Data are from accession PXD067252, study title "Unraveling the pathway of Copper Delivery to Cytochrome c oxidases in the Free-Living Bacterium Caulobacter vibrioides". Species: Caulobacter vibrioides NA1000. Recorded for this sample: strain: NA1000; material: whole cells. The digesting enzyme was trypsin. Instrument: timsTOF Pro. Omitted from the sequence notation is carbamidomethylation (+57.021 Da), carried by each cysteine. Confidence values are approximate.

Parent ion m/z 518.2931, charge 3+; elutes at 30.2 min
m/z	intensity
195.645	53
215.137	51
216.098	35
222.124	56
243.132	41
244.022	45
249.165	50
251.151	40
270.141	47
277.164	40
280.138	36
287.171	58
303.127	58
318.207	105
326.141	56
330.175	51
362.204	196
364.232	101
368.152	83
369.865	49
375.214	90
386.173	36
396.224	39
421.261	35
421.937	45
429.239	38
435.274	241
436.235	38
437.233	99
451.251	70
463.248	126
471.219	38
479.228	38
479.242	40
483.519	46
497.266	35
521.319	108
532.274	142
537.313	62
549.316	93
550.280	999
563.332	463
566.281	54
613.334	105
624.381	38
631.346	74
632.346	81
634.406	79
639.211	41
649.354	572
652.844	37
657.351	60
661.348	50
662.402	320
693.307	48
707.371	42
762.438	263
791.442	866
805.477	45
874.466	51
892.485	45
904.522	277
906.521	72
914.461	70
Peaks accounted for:
550.280	y6
791.442	b8
649.354	y7
563.332	b6
662.402	b7
904.522	b9
762.438	y8
435.274	b4
362.204	y4
532.274	y6-18
463.248	y5
364.232	b3
437.233	y9-18^2+
634.406	a7
631.346	y7-18
287.171	y3-18
215.137	int. EL-28
874.466	y9-17
243.132	int. EL
251.151	int. LH
396.224	b8^2+
216.098	int. TGG
Proposed sequence: ILHAAGVELVSTGGTK
ID confidence: near certain
Competing matches: none
Modifications: none
Precursor mass error: -2.9 ppm
Matched intensity: 69%
Backbone bonds with an ion: 9 of 15
From protein: Bifunctional purine biosynthesis protein PurH (purH, Q9ABY4)
Precursor neutral mass: 1551.857 Da